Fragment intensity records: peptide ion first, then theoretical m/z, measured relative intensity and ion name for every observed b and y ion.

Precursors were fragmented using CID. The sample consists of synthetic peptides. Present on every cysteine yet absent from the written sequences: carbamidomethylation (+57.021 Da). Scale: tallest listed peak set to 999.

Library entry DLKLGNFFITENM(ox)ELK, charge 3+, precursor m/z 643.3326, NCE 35
{229.118, 19} = b2
{260.197, 48} = y2
{264.163, 1} = b5++
{321.184, 1} = b6++
{325.663, 3} = y5++
{357.213, 81} = b3
{389.239, 41} = y3
{390.184, 22} = y6++
{394.719, 36} = b7++
{440.708, 374} = y7++
{468.253, 274} = b8++
{470.297, 31} = b4
{497.250, 291} = y8++
{524.795, 364} = b9++
{527.319, 16} = b5
{536.275, 71} = y4
{570.784, 103} = y9++
{575.319, 261} = b10++
{641.362, 1} = b6
{650.318, 260} = y5
{696.862, 62} = b12++
{701.340, 13} = y11++
{729.850, 28} = y12++
{770.379, 119} = b13++
{779.360, 421} = y6
{786.392, 38} = y13++
{788.430, 271} = b7
{834.901, 171} = b14++
{850.440, 93} = y14++
{880.408, 999} = y7
{891.443, 875} = b15++
{935.499, 435} = b8
{993.492, 319} = y8
{1048.583, 189} = b9
{1140.561, 15} = y9
{1149.630, 21} = b10
{1278.673, 3} = b11
{1287.629, 1} = y10
{1392.716, 2} = b12
{1539.751, 1} = b13

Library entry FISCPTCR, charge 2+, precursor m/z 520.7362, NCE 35
{175.119, 35} = y1
{261.160, 209} = b2
{267.129, 11} = y4++
{335.150, 15} = y2
{347.144, 21} = y5++
{348.192, 73} = b3
{390.660, 198} = y6++
{436.197, 19} = y3
{447.202, 48} = y7++
{508.222, 107} = b4
{533.250, 431} = y4
{605.275, 10} = b5
{693.281, 161} = y5
{706.323, 9} = b6
{780.313, 999} = y6
{866.354, 24} = b7
{893.397, 15} = y7

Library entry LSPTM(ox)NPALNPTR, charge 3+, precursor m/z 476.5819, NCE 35
{175.119, 67} = y1
{187.113, 33} = y3++
{201.123, 116} = b2
{244.135, 108} = y4++
{276.167, 21} = y2
{298.176, 7} = b3
{300.677, 294} = y5++
{336.195, 10} = y6++
{373.219, 681} = y3
{384.722, 189} = y7++
{399.224, 93} = b4
{441.743, 214} = y8++
{487.262, 999} = y4
{515.261, 28} = y9++
{546.259, 187} = b5
{565.785, 15} = y10++
{600.346, 808} = y5
{614.311, 395} = y11++
{657.827, 27} = y12++
{660.302, 351} = b6
{671.383, 38} = y6
{757.355, 8} = b7
{768.436, 19} = y7
{828.392, 877} = b8
{882.479, 2} = y8
{941.476, 87} = b9
{1029.515, 1} = y9
{1055.519, 15} = b10

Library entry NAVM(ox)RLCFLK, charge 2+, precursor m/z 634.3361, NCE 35
{186.087, 45} = b2
{260.197, 249} = y2
{285.156, 215} = b3
{351.192, 10} = b6++
{407.265, 275} = y3
{418.744, 39} = y6++
{431.207, 62} = b7++
{432.191, 41} = b4
{492.262, 62} = y7++
{504.741, 191} = b8++
{541.796, 468} = y8++
{561.283, 94} = b9++
{567.296, 442} = y4
{577.315, 249} = y9++
{588.292, 316} = b5
{680.380, 145} = y5
{701.376, 278} = b6
{836.481, 140} = y6
{861.407, 394} = b7
{983.516, 293} = y7
{1008.475, 580} = b8
{1082.585, 148} = y8
{1121.559, 999} = b9
{1153.622, 1} = y9

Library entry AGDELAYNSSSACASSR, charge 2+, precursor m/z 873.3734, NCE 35
{244.093, 6} = b3
{262.151, 41} = y2
{349.183, 128} = y3
{373.135, 48} = b4
{413.180, 10} = y8++
{420.220, 137} = y4
{486.219, 113} = b5
{557.257, 243} = b6
{580.251, 415} = y5
{595.249, 7} = y11++
{630.767, 9} = y12++
{651.288, 270} = y6
{687.309, 26} = y13++
{720.320, 348} = b7
{738.320, 379} = y7
{751.831, 40} = y14++
{809.344, 89} = y15++
{825.352, 458} = y8
{834.363, 137} = b8
{837.855, 36} = y16++
{912.384, 572} = y9
{921.395, 111} = b9
{1008.427, 115} = b10
{1026.427, 999} = y10
{1095.459, 61} = b11
{1166.496, 94} = b12
{1189.490, 953} = y11
{1260.527, 608} = y12
{1326.527, 77} = b13
{1373.611, 90} = y13
{1397.564, 101} = b14
{1484.596, 47} = b15
{1502.654, 4} = y14
{1571.628, 22} = b16

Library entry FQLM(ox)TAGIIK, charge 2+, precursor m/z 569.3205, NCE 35
{251.173, 1} = y5++
{260.197, 69} = y2
{276.134, 371} = b2
{301.697, 1} = y6++
{373.281, 18} = y3
{375.215, 1} = y7++
{389.218, 75} = b3
{430.302, 89} = y4
{431.757, 47} = y8++
{495.786, 75} = y9++
{501.340, 48} = y5
{536.254, 46} = b4
{602.387, 110} = y6
{637.301, 16} = b5
{708.339, 28} = b6
{749.423, 239} = y7
{765.360, 17} = b7
{862.507, 999} = y8
{878.444, 78} = b8
{990.565, 9} = y9
{991.528, 61} = b9

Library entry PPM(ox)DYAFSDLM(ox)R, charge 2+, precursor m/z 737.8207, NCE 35
{322.154, 28} = y2
{342.148, 48} = b3
{428.205, 7} = y7++
{435.238, 728} = y3
{457.175, 432} = b4
{509.737, 22} = y8++
{550.265, 94} = y4
{567.250, 277} = y9++
{620.238, 194} = b5
{637.297, 344} = y5
{640.768, 99} = y10++
{689.294, 999} = y11++
{691.276, 133} = b6
{784.366, 293} = y6
{838.344, 118} = b7
{855.403, 350} = y7
{925.376, 62} = b8
{1018.466, 742} = y8
{1040.403, 812} = b9
{1133.493, 179} = y9
{1153.487, 51} = b10
{1280.529, 52} = y10
{1300.522, 77} = b11
{1377.581, 43} = y11

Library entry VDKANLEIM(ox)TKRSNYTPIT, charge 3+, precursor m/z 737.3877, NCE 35
{215.103, 4} = b2
{233.150, 4} = y2
{321.184, 1} = b6++
{330.202, 120} = y3
{343.198, 15} = b3
{385.706, 5} = b7++
{414.235, 24} = b4
{431.250, 24} = y4
{442.248, 6} = b8++
{476.248, 6} = y8++
{528.278, 13} = b5
{540.296, 5} = y9++
{566.289, 12} = b10++
{590.820, 15} = y10++
{594.313, 12} = y5
{630.337, 18} = b11++
{641.362, 34} = b6
{664.337, 30} = y11++
{708.356, 30} = y6
{708.387, 30} = b12++
{770.404, 54} = b7
{785.401, 29} = y13++
{795.388, 7} = y7
{808.925, 38} = b14++
{841.943, 27} = y14++
{883.488, 34} = b8
{890.457, 146} = b15++
{898.964, 155} = y15++
{934.483, 302} = y16++
{940.980, 999} = b16++
{951.489, 14} = y8
{989.507, 32} = b17++
{998.530, 132} = y17++
{1030.524, 11} = b9
{1046.049, 462} = b18++
{1056.044, 27} = y18++
{1079.584, 4} = y9
{1131.571, 5} = b10
{1180.632, 6} = y10
{1259.666, 2} = b11
{1327.667, 2} = y11
{1415.767, 1} = b12
{1440.752, 1} = y12
{1616.842, 1} = b14

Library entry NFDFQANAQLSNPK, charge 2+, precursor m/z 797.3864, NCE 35
{244.166, 166} = y2
{262.119, 167} = b2
{358.208, 312} = y3
{377.146, 194} = b3
{379.214, 14} = y7++
{436.235, 4} = y8++
{445.241, 382} = y4
{524.214, 183} = b4
{535.783, 35} = y10++
{558.325, 433} = y5
{609.317, 76} = y11++
{652.273, 261} = b5
{666.831, 70} = y12++
{686.383, 414} = y6
{723.310, 357} = b6
{740.365, 101} = y13++
{757.420, 429} = y7
{837.353, 116} = b7
{871.463, 789} = y8
{908.390, 165} = b8
{942.500, 999} = y9
{1036.448, 158} = b9
{1070.559, 621} = y10
{1149.532, 243} = b10
{1217.627, 323} = y11
{1236.564, 328} = b11
{1332.654, 421} = y12
{1350.607, 368} = b12
{1447.660, 40} = b13
{1479.723, 2} = y13

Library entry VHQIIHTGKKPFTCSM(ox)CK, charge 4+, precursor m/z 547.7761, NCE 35
{183.100, 2} = b3++
{237.135, 136} = b2
{243.478, 6} = b6+++
{277.161, 12} = b7+++
{296.168, 21} = b8+++
{296.184, 21} = b5++
{307.143, 10} = y2
{338.866, 9} = b9+++
{351.124, 38} = y5++
{365.193, 64} = b3
{381.565, 15} = b10+++
{392.173, 26} = y9+++
{413.916, 20} = b11+++
{415.238, 34} = b7++
{454.179, 36} = y3
{475.182, 30} = y7++
{478.277, 43} = b4
{487.561, 77} = y12+++
{496.621, 71} = b13+++
{523.709, 301} = y8++
{533.248, 332} = y13+++
{541.211, 999} = y4
{587.756, 24} = y9++
{591.361, 62} = b5
{620.370, 20} = b11++
{651.323, 770} = y16+++
{651.804, 770} = y10++
{680.315, 74} = y11++
{693.904, 32} = b12++
{701.242, 54} = y5
{728.420, 96} = b6
{730.838, 110} = y12++
{744.428, 18} = b13++
{799.368, 64} = y13++
{802.289, 24} = y6
{824.443, 16} = b14++
{829.468, 9} = b7
{855.910, 20} = y14++
{886.489, 5} = b8
{912.452, 18} = y15++
{941.477, 9} = b16++
{949.358, 36} = y7
{1046.410, 27} = y8
{1174.505, 1} = y9
{1302.600, 2} = y10
{1359.622, 4} = y11

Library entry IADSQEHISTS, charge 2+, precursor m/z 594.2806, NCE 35
{185.128, 124} = b2
{207.098, 153} = y2
{294.130, 69} = y3
{300.155, 96} = b3
{337.161, 1} = y6++
{387.187, 49} = b4
{391.177, 5} = b7++
{407.214, 47} = y4
{444.707, 9} = y8++
{447.719, 67} = b8++
{491.235, 105} = b9++
{502.220, 75} = y9++
{515.246, 182} = b5
{537.739, 93} = y10++
{541.759, 620} = b10++
{544.273, 207} = y5
{644.289, 89} = b6
{673.315, 230} = y6
{781.348, 238} = b7
{801.374, 121} = y7
{888.406, 257} = y8
{894.432, 579} = b8
{981.464, 646} = b9
{1003.433, 999} = y9
{1074.470, 188} = y10
{1082.511, 45} = b10

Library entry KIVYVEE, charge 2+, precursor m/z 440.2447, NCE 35
{148.060, 273} = y1
{242.186, 85} = b2
{277.103, 334} = y2
{302.197, 15} = b5++
{341.255, 543} = b3
{366.718, 86} = b6++
{376.171, 146} = y3
{504.318, 206} = b4
{539.235, 630} = y4
{603.386, 839} = b5
{638.303, 140} = y5
{732.429, 999} = b6
{751.387, 9} = y6